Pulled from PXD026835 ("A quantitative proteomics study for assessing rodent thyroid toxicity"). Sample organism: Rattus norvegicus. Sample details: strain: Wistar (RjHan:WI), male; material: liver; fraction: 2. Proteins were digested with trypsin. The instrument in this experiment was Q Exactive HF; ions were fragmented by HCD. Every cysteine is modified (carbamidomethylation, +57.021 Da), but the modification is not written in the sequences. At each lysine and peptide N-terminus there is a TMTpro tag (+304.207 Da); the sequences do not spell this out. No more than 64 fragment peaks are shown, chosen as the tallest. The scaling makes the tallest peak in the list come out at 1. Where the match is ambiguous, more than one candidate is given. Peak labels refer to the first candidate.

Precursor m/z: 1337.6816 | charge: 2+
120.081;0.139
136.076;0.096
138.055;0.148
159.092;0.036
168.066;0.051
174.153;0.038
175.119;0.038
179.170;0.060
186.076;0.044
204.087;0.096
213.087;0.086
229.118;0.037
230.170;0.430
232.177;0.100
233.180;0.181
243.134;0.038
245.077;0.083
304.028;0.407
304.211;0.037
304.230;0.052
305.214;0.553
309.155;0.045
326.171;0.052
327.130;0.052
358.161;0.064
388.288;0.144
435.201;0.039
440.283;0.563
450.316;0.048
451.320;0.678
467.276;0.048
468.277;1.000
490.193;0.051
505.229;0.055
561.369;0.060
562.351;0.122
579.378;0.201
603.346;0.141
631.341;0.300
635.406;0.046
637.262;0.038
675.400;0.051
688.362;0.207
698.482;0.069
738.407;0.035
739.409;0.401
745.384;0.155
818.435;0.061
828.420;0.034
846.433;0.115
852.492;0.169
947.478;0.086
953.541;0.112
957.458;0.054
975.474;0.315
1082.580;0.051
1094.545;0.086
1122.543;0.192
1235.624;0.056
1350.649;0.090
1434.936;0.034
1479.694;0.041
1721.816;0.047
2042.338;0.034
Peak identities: 451.320 [y(1)], 579.378 [y(2)], 739.409 [y(3)], 852.492 [y(4)], 953.541 [y(5)], 1082.580 [y(6)], 468.277 [b(1)], 631.341 [b(2)], 688.362 [b(3)], 745.384 [b(4)], 846.433 [b(5)], 975.474 [b(6)], 1122.543 [b(7)], 1235.624 [b(8)], 1350.649 [b(9)], 1479.694 [b(10)], 1721.816 [b(12)], 561.369 [y(2)-H2O], 562.351 [y(2)-NH3], 828.420 [b(5)-H2O], 957.458 [b(6)-H2O], 440.283 [a(1)], 603.346 [a(2)], 818.435 [a(5)], 947.478 [a(6)], 1094.545 [a(7)], 229.118 [internal ID], 243.134 [internal EL], 245.077 [internal DE], 358.161 [internal IDE], 505.229 [internal EFID], 120.081 [F immonium], 136.076 [Y immonium], 305.214 [tag ion]
Hits:
1. YYGGTEFIDELETLCQK 99%
Mods: only the fixed ones
Chemical formula: C108[13C]14H186N22[15N]4O38S
Theoretical neutral mass: 2673.3493 Da
Precursor error: -0.2 ppm
Intensity explained: 71%
Backbone bonds with an ion: 16 of 16
Source protein: Serine hydroxymethyltransferase (Shmt1, Q6TXG7)
Position in protein: 279-295
Organism: Rattus norvegicus